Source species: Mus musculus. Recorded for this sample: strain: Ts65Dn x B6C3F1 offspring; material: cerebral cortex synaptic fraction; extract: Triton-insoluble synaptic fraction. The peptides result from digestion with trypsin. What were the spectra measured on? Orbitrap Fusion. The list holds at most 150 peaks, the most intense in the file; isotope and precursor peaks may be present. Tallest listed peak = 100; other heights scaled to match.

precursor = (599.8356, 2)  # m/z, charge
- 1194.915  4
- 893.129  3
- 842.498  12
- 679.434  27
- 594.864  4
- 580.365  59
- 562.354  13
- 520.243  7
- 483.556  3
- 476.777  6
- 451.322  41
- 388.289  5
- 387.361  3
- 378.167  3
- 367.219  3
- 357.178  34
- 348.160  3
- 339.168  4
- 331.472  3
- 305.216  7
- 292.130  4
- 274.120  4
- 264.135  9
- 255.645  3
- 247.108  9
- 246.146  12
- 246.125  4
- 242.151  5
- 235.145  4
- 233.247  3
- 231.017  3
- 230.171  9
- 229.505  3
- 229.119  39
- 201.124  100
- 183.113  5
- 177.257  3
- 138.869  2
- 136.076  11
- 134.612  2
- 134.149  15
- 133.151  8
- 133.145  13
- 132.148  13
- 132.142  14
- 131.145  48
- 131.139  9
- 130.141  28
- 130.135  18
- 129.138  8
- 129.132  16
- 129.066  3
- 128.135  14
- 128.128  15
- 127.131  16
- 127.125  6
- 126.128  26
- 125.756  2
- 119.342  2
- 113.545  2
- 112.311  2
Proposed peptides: {"DLQYVEK(+304.21)": "near certain"}
Modifications: a TMTpro tag on K7
Molecular formula: C48[13C]7H88N10[15N]2O17
Calculated monoisotopic mass: 1197.6566 Da
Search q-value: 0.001
Protein: Noelin (Olfm1, O88998)
Taxon: Mus musculus
Peak identities: 451.322 (y(1)); 580.365 (y(2)); 679.434 (y(3)); 842.498 (y(4)); 229.119 (b(2)); 357.178 (b(3)); 520.243 (b(4)); 562.354 (y(2)-H2O); 476.777 (y(5)-H2O++); 339.168 (b(3)-H2O); 201.124 (a(2)); 242.151 (int. LQ); 264.135 (int. QY-CO); 292.130 (int. QY); 136.076 (Imm-Y); 305.216 (intact tag); 126.128 (reporter); 127.125 (reporter); 127.131 (reporter); 128.128 (reporter); 128.135 (reporter); 129.132 (reporter); 129.138 (reporter); 130.135 (reporter); 130.141 (reporter); 131.139 (reporter); 131.145 (reporter); 132.142 (reporter); 132.148 (reporter); 133.145 (reporter); 133.151 (reporter); 134.149 (reporter)